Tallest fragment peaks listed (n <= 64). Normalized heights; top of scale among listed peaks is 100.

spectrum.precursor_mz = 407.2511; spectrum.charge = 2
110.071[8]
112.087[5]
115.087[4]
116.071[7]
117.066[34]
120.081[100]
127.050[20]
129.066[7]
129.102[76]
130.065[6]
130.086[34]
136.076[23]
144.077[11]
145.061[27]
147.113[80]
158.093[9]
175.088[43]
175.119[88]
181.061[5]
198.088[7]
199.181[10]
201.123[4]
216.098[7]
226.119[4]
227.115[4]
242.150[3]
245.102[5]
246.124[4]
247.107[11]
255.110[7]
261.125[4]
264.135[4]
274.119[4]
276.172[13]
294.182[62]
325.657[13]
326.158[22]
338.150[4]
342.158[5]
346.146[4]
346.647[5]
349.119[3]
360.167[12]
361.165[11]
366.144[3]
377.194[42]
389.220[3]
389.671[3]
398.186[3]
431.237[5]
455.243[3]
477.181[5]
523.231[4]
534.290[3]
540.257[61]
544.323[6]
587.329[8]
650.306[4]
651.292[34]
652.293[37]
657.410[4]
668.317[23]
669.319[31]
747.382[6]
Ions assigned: immonium R-NH3 at 112.087; a2 at 129.102; y1-NH3 at 158.093; y1 at 175.119; y4 at 431.237; y5 at 544.323; y6 at 657.410
Hits:
* GVIIQGAR - 95%
Elemental formula: C35H64N12O10 | Calculated monoisotopic mass: 812.4868 Da | Backbone bonds with an ion: 4 of 7 | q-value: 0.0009 | Source protein: Neuropilin-2 (NRP2, O60462) | Location: 500-507 | Organism: Homo sapiens | Neutral mass: 812.488 Da

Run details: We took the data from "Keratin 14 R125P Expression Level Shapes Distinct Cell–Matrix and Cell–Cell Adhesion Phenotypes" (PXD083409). Biological source: Homo sapiens. Sample details: material: integrin adhesion complexes from keratinocytes; time: 72 h culture; extract: DTBP-crosslinked integrin adhesion complex isolation, in-gel trypsin digestion. The sample was digested using trypsin. Spectra from Q Exactive HF.